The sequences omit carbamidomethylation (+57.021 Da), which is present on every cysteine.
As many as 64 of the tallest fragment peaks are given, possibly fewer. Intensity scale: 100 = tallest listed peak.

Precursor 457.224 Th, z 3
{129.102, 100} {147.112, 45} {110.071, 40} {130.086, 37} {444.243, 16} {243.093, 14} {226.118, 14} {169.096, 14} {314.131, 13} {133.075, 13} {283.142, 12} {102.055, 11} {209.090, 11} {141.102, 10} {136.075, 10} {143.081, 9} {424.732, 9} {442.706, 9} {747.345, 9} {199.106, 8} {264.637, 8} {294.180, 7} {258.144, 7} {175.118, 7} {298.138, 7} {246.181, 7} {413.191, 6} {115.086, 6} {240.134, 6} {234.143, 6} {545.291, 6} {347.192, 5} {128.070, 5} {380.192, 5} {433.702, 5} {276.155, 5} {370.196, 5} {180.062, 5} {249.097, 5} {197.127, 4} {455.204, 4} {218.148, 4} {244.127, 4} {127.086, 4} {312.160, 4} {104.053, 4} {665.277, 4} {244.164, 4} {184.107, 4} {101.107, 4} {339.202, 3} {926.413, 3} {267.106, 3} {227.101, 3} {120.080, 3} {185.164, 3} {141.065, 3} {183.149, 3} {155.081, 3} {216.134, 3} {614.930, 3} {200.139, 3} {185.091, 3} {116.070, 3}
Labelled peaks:
y1-H2O: 129.102
y1: 147.112
immonium H: 110.071
y1-NH3: 130.086
y4: 444.243
b2-H2O: 226.118
internal DTP: 314.131
immonium E: 102.055
y8^2: 442.706
y7: 747.345
y5-NH3^2: 264.637
y2-H2O: 258.144
internal PAE: 298.138
b7^2: 413.191
y5: 545.291
y3: 347.192
internal LEH: 380.192
y8-H2O^2: 433.702
y2: 276.155
b8-NH3^2: 455.204
b2: 244.127
b5^2: 312.160
immonium K: 101.107
b3-H2O: 339.202
b8: 926.413
b2-NH3: 227.101
a2: 216.134
Best hit: DKLEHSDTPAEK
Estimated confidence: confident
Modifications: none
Share of listed intensity explained: 63%
Bond coverage: 8 of 11
Residues whose order the peaks leave open: D1-K2, L3-E4, S6-D7

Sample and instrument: For digestion, trypsin was used. Fragmentation: HCD; instrument: Q Exactive.